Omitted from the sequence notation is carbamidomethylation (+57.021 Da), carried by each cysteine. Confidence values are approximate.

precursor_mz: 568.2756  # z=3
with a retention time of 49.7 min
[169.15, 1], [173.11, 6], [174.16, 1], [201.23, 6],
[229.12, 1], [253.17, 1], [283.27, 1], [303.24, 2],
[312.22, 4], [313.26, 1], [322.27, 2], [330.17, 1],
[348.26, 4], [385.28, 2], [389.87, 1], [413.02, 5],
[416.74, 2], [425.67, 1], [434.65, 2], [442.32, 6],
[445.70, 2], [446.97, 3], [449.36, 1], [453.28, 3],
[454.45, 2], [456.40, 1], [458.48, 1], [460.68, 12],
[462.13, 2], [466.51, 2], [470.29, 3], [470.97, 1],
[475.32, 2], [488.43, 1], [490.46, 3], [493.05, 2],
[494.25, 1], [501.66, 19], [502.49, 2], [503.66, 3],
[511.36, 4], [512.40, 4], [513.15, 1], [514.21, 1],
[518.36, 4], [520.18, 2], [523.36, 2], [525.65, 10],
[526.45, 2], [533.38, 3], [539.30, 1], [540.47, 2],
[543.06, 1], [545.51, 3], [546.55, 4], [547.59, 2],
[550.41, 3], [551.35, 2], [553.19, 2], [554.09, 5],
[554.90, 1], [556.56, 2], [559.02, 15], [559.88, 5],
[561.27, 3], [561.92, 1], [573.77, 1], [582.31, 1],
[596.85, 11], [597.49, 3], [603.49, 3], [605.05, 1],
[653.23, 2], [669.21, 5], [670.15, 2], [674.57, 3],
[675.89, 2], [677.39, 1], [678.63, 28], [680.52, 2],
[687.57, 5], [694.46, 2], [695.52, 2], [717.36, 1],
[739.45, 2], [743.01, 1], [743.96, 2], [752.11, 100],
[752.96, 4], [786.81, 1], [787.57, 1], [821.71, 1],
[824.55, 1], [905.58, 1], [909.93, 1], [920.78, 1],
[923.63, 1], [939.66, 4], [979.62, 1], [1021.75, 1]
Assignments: y(7)²⁺ (490.46), y(8)²⁺ (525.65), y(10)²⁺ (596.85), y(11)²⁺ (678.63), y(12)²⁺ (752.11), y(12)³⁺ (501.66), b(2) (201.23), b(4) (511.36), a(2) (173.11)
Sequences that fit:
  SLFYAAAFHNCVFR, secure
Modified residues: only the fixed ones
Chemical formula: C80H111N21O19S
Calculated mass: 1701.8086 Da
Error: -2.1 ppm
Matched intensity: 46%
Cleavages seen: 5 of 13
Observed mass: 1701.805 Da

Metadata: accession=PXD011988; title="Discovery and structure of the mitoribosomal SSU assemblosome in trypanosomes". Species of origin: Trypanosoma brucei brucei TREU927. Recorded for this sample: strain: TREU927; material: affinity-purified mitoribosomal small subunit assembly intermediate. The proteins underwent trypsin digestion. Tandem mass spectra were obtained on LTQ Orbitrap Elite. Fragment masses are of low resolution, good to about 0.5 m/z.